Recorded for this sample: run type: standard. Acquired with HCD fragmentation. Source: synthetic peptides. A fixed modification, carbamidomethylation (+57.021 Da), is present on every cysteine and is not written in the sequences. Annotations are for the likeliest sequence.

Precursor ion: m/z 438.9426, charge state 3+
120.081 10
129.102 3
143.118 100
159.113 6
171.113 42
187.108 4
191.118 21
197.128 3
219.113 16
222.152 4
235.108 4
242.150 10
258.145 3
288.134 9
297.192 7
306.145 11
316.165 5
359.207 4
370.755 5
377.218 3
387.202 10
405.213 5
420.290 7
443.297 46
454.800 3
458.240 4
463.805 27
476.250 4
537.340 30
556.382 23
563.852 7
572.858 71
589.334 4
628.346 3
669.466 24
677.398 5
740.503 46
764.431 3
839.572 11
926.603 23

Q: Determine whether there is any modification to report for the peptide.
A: No, there is none to report.

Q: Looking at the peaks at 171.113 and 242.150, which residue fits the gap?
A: Taking the difference yields 71.037, in agreement with alanine (A), residue mass 71.037.

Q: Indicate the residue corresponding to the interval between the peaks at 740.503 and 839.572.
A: The spacing comes out at 99.069. That corresponds to valine (V), residue mass 99.068.

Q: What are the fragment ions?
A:
y4	443.297
y4^2	222.152
y5	556.382
y6	669.466
y7	740.503
y7^2	370.755
y8	839.572
y8^2	420.290
y9	926.603
y9^2	463.805
y10^2	537.340
y11^2	572.858
b2	171.113
b3	242.150
b5	476.250
y1-H2O	129.102
y9-H2O^2	454.800
y11-H2O^2	563.852
b5-H2O	458.240
b7-H2O	628.346
a2	143.118
internal-SV-CO	159.113
internal-SV	187.108
internal-AF-CO	191.118
internal-AF	219.113
internal-FS	235.108
internal-SVA	258.145
internal-AFS-H2O	288.134
internal-PAK	297.192
internal-AFS	306.145
internal-AFSV	405.213
Imm-F	120.081

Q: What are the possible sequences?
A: GLAFSVAILPAKK
Assignment confidence: confident, 99%
Also possible: n/a

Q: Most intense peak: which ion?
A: The ion a2 gives the peak at m/z 143.118; it corresponds to the first 2 residues (GL), charge 1+, minus CO.

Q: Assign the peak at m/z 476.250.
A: The peak at m/z 476.250 is the ion b5, which here means the first 5 residues (GLAFS), charge 1+.

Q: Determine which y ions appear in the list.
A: y4, y5, y6, y7, y8, y9, y10 and y11.

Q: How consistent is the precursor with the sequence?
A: The error is -0.9 ppm, given a calculated m/z of 438.9430.